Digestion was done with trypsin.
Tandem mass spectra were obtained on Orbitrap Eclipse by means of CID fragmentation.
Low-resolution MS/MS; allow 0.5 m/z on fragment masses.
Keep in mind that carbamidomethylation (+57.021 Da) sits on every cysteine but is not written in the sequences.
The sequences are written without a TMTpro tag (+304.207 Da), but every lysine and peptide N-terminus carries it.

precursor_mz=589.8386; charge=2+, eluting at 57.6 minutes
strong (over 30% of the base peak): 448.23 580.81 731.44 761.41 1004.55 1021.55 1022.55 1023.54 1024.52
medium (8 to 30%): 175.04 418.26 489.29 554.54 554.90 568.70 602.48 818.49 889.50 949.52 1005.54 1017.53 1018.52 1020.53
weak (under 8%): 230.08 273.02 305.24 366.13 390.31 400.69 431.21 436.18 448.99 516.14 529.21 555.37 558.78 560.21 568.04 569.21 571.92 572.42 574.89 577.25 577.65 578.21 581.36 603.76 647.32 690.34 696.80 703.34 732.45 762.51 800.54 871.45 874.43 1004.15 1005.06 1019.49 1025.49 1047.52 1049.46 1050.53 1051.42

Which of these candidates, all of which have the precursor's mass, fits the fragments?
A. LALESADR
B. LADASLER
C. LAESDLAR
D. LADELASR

Option A: LALESADR.

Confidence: firm, 99%
Fragment assignments:
175.04	y1+
448.23	y4+
577.25	y5+
690.34	y6+
761.41	y7+
418.26	b1+
489.29	b2+
602.48	b3+
731.44	b4+
818.49	b5+
889.50	b6+
1004.55	b7+
273.02	y2-NH3+
431.21	y4-NH3+
560.21	y5-NH3+
800.54	b5-H2O+
871.45	b6-H2O+
390.31	a1+
580.81	precursor-H2O++
732.45	b4+ isotope
762.51	y7+ isotope